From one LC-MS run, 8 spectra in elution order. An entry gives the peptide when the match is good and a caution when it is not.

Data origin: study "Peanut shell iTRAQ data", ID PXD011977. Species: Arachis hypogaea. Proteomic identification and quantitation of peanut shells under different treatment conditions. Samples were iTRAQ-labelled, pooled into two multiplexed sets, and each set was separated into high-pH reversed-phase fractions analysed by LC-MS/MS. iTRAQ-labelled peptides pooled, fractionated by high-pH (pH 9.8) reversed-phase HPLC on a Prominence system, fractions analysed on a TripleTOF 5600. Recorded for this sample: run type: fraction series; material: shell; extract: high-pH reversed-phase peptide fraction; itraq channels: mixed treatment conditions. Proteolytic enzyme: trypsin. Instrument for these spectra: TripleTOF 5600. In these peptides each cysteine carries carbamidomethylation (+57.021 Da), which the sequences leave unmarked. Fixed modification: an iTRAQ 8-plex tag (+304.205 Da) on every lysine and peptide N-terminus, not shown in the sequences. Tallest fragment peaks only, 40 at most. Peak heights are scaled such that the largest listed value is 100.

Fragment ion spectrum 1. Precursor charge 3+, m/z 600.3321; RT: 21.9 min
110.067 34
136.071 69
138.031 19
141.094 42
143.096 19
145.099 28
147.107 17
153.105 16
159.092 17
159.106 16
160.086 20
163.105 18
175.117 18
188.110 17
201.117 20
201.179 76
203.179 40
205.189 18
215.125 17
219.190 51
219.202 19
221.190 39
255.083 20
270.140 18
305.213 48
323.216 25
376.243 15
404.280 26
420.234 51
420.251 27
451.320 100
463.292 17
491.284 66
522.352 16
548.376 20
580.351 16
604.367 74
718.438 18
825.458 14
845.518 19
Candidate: DAIIQEMNEK (0.80)
Interpreted peaks: b1 (420.234), y1 (451.320), a2 (463.292), b2 (491.284), y2 (580.351), b3 (604.367), y4 (825.458), b5 (845.518)

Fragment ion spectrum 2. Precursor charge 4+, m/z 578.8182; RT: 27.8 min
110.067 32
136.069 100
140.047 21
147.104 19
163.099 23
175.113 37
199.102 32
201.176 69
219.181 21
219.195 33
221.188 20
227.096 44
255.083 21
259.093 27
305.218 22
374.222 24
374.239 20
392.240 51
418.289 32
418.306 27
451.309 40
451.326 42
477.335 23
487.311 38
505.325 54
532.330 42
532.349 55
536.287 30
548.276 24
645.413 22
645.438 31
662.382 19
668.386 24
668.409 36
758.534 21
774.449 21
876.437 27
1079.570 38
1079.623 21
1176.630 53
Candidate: GADRMMLPSVEGQAGGK (0.30)
Interpreted peaks: y5-NH3^2 (374.222), y1 (451.326), b7 (1079.570), b8 (1176.630)

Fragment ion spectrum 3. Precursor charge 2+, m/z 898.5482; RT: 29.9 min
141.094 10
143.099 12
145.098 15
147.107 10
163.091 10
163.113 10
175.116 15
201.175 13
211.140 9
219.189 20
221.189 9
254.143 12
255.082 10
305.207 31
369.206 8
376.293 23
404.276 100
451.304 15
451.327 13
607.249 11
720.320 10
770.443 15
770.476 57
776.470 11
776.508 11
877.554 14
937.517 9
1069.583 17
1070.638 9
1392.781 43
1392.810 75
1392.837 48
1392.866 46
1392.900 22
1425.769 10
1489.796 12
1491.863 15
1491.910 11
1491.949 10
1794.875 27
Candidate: VPIIPSDGPISQIR (0.55)
Interpreted peaks: y1 (175.116), intact tag (305.207), a1 (376.293), b1 (404.276), y7 (770.443), y10 (1069.583), y13 (1392.781), b12-NH3 (1491.863)

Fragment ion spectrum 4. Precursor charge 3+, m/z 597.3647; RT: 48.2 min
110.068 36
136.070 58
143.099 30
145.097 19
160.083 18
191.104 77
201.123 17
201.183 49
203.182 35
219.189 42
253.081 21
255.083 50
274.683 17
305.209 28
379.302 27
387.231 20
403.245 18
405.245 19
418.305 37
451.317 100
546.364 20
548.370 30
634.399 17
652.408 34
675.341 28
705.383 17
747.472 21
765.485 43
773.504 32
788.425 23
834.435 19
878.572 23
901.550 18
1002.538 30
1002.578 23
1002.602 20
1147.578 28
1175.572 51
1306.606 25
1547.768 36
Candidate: LFSLLYSNPK (0.85)
Explained intensity: 24% | Bonds covered: 6 of 9
Interpreted peaks: b1 (418.305), y1 (451.317), y2 (548.370), b3-H2O (634.399), b3 (652.408), b4-H2O (747.472), b4 (765.485), b5 (878.572)

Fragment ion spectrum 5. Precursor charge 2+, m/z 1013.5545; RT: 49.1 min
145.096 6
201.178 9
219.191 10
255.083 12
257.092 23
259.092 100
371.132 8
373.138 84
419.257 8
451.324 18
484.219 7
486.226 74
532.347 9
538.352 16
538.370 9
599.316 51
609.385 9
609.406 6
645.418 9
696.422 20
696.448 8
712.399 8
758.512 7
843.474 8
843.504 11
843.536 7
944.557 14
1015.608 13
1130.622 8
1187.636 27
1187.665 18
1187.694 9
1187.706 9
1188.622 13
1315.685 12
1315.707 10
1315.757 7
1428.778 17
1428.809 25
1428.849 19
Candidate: unassigned

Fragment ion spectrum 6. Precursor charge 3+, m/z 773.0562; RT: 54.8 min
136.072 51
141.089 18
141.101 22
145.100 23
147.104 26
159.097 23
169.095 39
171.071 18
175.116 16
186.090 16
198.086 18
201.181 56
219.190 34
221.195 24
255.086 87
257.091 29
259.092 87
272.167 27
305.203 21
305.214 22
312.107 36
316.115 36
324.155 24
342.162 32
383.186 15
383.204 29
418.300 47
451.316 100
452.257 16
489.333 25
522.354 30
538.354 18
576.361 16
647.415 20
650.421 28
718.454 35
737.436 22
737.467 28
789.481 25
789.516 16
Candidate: no reliable match

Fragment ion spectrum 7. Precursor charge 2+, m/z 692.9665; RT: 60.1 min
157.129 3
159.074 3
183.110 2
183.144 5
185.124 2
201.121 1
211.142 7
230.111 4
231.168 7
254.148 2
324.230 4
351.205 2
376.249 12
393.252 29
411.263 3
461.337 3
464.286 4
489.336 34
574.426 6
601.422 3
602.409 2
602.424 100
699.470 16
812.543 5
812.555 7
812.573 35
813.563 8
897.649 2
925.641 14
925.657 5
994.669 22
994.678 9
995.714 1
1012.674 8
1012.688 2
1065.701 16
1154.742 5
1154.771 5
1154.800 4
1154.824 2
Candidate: unidentified

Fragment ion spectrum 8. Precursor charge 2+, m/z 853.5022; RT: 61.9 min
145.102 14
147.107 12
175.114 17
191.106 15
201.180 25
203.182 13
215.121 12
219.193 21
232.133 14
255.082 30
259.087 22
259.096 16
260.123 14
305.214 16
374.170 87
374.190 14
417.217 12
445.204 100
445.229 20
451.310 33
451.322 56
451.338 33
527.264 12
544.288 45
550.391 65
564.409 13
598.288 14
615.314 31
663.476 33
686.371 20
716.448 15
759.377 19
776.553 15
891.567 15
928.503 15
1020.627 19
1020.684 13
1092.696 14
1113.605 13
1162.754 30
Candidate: unidentified